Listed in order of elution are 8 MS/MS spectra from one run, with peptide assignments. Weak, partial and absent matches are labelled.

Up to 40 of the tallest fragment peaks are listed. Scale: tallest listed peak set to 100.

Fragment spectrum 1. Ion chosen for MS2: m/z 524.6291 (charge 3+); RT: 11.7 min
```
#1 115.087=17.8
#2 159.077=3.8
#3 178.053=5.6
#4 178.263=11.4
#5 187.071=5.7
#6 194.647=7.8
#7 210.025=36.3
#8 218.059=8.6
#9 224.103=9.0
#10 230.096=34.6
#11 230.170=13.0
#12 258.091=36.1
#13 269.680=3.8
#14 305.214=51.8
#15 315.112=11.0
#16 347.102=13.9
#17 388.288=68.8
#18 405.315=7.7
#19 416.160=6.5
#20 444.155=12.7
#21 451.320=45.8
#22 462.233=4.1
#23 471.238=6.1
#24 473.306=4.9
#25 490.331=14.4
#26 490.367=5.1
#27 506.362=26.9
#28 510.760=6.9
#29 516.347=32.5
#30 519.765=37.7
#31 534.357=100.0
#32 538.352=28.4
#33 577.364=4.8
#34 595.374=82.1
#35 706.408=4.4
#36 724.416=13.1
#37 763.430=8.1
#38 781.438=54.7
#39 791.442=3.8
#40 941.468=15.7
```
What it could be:
- K(tmtpro)TPC(cam)GEGSK(tmtpro) (likely)
- (tmtpro)-KTPC(cam)GEGSK(tmtpro) (long shot)
Too few site-determining ions to place the modification firmly.
Observed mass: 1570.865 Da
Identified fragments for the leading candidate: b2+ = 534.357; y3+ = 595.374; y5+ = 781.438; cleaved tag = 305.214; y1+ = 451.320; y7++ = 519.765; int(PC(cam)) = 258.091; int(PC(cam)-CO) = 230.096; b2-H2O+ = 516.347; y2+ = 538.352; a2+ = 506.362; y6+ = 941.468; int(C(cam)GE) = 347.102; y4+ = 724.416; int(PC(cam)GE) = 444.155; int(PC(cam)G) = 315.112; int(C(cam)G) = 218.059; y5-H2O+ = 763.430; a1+ = 405.315; y7-H2O++ = 510.760; int(TPC(cam)G) = 416.160; y6++ = 471.238; int(GE) = 187.071; y3-H2O+ = 577.364; y4-H2O+ = 706.408; y6-H2O++ = 462.233; y2++ = 269.680; int(GE-CO) = 159.077; b4+ = 791.442

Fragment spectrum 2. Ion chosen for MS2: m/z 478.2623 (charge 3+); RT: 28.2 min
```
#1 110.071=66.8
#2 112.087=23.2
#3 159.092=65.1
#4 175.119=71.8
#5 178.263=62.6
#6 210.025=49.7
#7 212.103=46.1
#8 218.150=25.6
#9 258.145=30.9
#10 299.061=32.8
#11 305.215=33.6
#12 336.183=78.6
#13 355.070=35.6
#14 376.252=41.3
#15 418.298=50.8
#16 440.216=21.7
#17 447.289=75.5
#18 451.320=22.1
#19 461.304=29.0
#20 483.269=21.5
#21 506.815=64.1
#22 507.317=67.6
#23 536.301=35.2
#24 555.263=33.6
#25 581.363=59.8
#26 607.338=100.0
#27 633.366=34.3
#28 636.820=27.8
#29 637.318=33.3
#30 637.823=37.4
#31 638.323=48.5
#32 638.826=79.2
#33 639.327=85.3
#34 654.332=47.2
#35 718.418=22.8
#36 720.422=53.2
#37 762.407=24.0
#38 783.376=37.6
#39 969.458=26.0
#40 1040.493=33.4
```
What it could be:
- (tmtpro)-AAWEVD(-h2o)SGRR (toss-up)
- (tmtpro)-AAWEVDS(-h2o)GRR (long shot)
Too few site-determining ions to place the modification firmly.
Observed mass: 1431.765 Da
Identified fragments for the leading candidate: y6++ = 336.183; b2+ = 447.289; y1+ = 175.119; W immonium = 159.092; y6-NH3+ = 654.332; b1+ = 376.252; y7-NH3+ = 783.376; b3+ = 633.366; y5-NH3+ = 555.263; cleaved tag = 305.215; y9-NH3+ = 1040.493; y8-NH3+ = 969.458; b4+ = 762.407; R-NH3 immonium = 112.087

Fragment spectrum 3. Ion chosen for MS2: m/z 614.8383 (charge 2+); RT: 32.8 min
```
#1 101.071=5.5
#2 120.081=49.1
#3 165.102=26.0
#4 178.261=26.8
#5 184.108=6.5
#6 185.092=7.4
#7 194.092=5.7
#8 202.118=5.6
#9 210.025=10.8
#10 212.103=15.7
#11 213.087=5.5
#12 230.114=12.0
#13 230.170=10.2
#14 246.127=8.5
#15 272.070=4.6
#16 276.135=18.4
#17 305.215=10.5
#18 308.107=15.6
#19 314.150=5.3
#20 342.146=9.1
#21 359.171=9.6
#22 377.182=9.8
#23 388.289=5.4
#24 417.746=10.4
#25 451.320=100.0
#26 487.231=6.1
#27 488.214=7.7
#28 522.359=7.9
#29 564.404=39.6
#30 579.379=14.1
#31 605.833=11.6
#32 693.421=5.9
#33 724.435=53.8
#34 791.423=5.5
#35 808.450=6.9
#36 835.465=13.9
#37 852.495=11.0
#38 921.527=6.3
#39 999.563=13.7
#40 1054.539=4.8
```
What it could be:
- QTFQC(cam)LK(tmtpro) (near certain)
Observed mass: 1227.662 Da
Order not shown by the fragments: Q1-T2
Identified fragments: y1+ = 451.320; y3+ = 724.435; F immonium = 120.081; y2+ = 564.404; int(FQ) = 276.135; b2-H2O+ = 212.103; y4-NH3+ = 835.465; y5+ = 999.563; b2+ = 230.114; prec-H2O++ = 605.833; y4+ = 852.495; cleaved tag = 305.215; b3+ = 377.182; b3-H2O+ = 359.171; b4-NH3+ = 488.214; b4-H2O+ = 487.231; a2+ = 202.118; b2-NH3+ = 213.087; a1+ = 101.071

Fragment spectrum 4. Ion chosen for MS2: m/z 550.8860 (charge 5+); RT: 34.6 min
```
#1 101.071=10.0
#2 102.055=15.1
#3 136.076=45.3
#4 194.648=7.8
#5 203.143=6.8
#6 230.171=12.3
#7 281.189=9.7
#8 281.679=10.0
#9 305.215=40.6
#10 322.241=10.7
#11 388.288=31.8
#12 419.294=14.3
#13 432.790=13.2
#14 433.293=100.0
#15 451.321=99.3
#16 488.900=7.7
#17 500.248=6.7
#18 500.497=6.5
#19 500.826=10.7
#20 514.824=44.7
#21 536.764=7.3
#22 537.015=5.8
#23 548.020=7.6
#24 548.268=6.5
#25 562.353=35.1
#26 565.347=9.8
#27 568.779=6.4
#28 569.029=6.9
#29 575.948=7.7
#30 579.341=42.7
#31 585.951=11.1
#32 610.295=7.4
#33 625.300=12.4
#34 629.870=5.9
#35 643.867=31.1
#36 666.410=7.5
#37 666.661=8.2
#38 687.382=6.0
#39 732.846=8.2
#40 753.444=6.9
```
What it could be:
- (tmtpro)-QK(tmtpro)YEESQSELESSQK(tmtpro) + a calcium ion in place of two protons (+37.947 Da) (site open) (very likely)
Observed mass: 2749.394 Da
Identified fragments: b2++ = 433.293; y1+ = 451.321; Y immonium = 136.076; b3++ = 514.824; b4++ = 579.341; cleaved tag = 305.215; y2-NH3+ = 562.353; b5++ = 643.867; E immonium = 102.055; y8++ = 625.300; y2-NH3++ = 281.679; Q immonium = 101.071; y10++ = 732.846; y3+ = 666.410; y4+ = 753.444; b6++ = 687.382

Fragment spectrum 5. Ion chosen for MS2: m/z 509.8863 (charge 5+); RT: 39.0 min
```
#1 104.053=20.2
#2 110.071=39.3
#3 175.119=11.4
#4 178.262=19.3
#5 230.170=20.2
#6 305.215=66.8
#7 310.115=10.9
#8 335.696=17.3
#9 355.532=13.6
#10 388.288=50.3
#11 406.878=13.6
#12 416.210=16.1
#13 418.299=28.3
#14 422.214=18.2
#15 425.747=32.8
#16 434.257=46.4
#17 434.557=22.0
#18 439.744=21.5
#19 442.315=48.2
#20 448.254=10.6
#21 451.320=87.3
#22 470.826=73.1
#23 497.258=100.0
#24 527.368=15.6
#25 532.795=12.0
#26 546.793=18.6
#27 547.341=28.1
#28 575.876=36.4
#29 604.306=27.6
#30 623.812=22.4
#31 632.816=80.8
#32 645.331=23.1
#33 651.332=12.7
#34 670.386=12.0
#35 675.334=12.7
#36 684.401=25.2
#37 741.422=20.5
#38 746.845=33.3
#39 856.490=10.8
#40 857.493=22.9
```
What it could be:
- (tmtpro)-EIHGHDVDGMD(-h2o)LGK(tmtpro)K(tmtpro) (very likely)
Observed mass: 2544.395 Da
Order not shown by the fragments: none
Identified fragments: b6++ = 497.258; y1+ = 451.320; b9++ = 632.816; y3++ = 470.826; cleaved tag = 305.215; y2++ = 442.315; b1+ = 434.257; H immonium = 110.071; y5++ = 575.876; b11++ = 746.845; b2+ = 547.341; b8++ = 604.306; b3+ = 684.401; b9-H2O++ = 623.812; b5++ = 439.744; b4+ = 741.422; M immonium = 104.053; b7++ = 546.793; b9+++ = 422.214; y4++ = 527.368; int(GHD) = 310.115

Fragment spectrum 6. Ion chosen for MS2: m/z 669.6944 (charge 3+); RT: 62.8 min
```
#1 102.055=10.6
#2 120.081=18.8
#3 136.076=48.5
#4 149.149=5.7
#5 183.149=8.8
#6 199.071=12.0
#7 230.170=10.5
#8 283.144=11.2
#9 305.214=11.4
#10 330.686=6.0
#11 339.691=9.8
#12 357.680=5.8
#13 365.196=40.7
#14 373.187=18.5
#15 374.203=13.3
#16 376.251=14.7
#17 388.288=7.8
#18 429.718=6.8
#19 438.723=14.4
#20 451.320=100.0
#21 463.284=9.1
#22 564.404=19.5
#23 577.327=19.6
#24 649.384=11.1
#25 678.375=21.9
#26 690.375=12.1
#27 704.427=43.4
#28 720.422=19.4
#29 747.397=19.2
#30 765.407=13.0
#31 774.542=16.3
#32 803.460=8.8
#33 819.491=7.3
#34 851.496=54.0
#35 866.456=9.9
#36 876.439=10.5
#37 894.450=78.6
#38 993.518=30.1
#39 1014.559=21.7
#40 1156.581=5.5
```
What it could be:
- (tmtpro)-ASNTSEVYFD(-h2o)GVK(tmtpro) (very likely)
Observed mass: 2006.061 Da
Order not shown by the fragments: D10-V12
Identified fragments: y1+ = 451.320; b6+ = 894.450; y5+ = 851.496; Y immonium = 136.076; y4+ = 704.427; b7+ = 993.518; b4+ = 678.375; y6+ = 1014.559; b3+ = 577.327; b5-H2O+ = 747.397; F immonium = 120.081; b1+ = 376.251; b5+ = 765.407; cleaved tag = 305.214; E immonium = 102.055; b6-H2O+ = 876.439; a6+ = 866.456; b2+ = 463.284; b8+ = 1156.581

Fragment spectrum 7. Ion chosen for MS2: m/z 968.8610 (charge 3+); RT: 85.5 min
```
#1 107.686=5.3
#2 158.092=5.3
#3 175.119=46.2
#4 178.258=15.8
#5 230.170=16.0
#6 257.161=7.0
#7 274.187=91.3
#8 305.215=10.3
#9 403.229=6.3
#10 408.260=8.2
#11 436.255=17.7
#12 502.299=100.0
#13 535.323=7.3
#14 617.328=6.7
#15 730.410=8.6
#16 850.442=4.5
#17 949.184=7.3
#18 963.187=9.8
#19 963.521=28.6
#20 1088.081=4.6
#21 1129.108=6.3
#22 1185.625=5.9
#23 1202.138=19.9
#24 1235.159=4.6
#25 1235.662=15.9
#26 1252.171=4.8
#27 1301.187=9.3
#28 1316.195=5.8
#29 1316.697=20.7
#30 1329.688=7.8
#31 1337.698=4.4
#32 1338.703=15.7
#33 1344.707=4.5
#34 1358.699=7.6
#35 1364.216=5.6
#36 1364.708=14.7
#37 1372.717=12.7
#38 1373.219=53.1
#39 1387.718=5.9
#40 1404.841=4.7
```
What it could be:
- (tmtpro)-MVNSNLASVEELK(tmtpro)EIDVEVR with a sodium ion in place of a proton (+21.982 Da); the site is not settled (very likely)
Observed mass: 2903.561 Da
Identified fragments: y4+ = 502.299; y2+ = 274.187; y1+ = 175.119; b6+ = 963.521; b16++ = 1202.138; b1+ = 436.255; cleaved tag = 305.215; prec-NH3+++ = 963.187; y6+ = 730.410; a1+ = 408.260; b2+ = 535.323; y2-NH3+ = 257.161; y5+ = 617.328; y3+ = 403.229; y18++ = 1185.625; b18++ = 1316.195; y1-NH3+ = 158.092; y9+ = 1404.841; b14++ = 1088.081; y19++ = 1235.159; b5+ = 850.442

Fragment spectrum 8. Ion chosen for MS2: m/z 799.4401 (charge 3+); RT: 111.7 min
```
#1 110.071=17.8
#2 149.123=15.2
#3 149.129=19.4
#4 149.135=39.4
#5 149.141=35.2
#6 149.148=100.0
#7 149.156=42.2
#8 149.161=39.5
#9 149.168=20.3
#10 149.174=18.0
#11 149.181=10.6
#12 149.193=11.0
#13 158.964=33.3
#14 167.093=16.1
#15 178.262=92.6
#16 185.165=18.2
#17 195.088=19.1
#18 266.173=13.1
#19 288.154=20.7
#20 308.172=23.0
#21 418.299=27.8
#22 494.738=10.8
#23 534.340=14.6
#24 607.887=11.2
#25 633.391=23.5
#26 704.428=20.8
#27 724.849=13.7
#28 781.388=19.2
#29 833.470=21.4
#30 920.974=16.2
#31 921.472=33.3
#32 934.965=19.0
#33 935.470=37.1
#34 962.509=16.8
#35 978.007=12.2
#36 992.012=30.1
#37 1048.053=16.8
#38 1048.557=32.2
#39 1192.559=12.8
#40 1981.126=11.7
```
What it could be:
- (tmtpro)-ISQAEEDDQQLLGHLLLVA (very likely)
Observed mass: 2395.298 Da
Termini: one end was not made by the enzyme
Order not shown by the fragments: S2-Q3, Q9-H14, L17-A19
Identified fragments: b14++ iso1 = 935.470; b16++ iso1 = 1048.557; b1+ = 418.299; b3+ = 633.391; b5+ = 833.470; b4+ = 704.428; b14++ = 934.965; H immonium = 110.071; b16++ = 1048.053; b6+ = 962.509; b8+ = 1192.559

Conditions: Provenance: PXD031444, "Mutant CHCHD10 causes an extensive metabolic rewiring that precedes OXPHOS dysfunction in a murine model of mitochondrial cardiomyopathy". The sample under study is from Mus musculus. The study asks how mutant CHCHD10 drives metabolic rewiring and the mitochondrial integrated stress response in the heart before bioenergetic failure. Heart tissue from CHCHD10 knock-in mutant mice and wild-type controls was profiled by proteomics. Enzymatic digestion was performed using trypsin. The mass spectrometer used was Orbitrap Fusion Lumos, with HCD as the fragmentation method.